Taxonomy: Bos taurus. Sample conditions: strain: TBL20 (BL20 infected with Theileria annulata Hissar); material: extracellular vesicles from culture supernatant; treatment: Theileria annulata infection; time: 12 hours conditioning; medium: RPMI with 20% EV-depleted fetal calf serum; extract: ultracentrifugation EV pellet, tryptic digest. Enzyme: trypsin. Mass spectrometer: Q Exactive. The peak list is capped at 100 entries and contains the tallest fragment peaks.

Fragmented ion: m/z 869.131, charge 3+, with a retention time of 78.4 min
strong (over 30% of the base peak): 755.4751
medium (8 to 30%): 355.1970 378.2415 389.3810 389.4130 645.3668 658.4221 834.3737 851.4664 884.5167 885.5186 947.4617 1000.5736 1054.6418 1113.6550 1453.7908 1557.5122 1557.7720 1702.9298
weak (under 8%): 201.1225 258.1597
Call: SLTAITMWPGKDSYWLPSLVLAR
Reliability: low
Precursor neutral mass: 2604.371 Da
Labelled peaks: 201.1225 -> b2 | 355.1970 -> b4-H2O | 378.2415 -> y7^2 | 658.4221 -> y6 | 755.4751 -> y7 | 851.4664 -> y15^2 | 1054.6418 -> y9